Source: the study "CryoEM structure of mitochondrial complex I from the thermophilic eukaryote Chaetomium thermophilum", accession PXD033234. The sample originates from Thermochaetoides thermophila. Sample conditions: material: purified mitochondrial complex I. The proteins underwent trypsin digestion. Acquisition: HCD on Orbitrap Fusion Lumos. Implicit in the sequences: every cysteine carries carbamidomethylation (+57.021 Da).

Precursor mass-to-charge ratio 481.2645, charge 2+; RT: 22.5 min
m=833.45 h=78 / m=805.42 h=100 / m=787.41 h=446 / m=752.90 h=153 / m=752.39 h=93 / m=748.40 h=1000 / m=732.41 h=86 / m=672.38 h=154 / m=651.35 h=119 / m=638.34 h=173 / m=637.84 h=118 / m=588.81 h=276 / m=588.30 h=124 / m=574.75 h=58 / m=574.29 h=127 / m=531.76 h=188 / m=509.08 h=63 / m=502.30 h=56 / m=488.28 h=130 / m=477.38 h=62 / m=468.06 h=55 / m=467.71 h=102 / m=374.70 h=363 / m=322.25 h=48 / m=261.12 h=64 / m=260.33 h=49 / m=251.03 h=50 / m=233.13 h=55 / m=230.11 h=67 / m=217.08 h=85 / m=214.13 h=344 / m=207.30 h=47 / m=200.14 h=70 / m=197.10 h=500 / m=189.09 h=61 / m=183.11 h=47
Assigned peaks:
mz,ion
197.10,b2-NH3
214.13,b2
233.13,int. PY-CO
261.12,int. PY
374.70,y6²⁺
488.28,y4
574.29,int. PYVVD
651.35,y5
672.38,b6
748.40,y6
787.41,b7
Peptide call: GRPYVVDR
Reliability: 0.98
PTMs: none; Elemental formula: C42H68N14O12; Explained intensity: 59%; Bond coverage: 5 of 7; Protein match: Amine oxidase domain-containing protein (CTHT_0057670, G0SCL6); Protein's organism: Chaetomium thermophilum; Observed mass: 960.514 Da; Order not fixed by the main ion series: G1-R2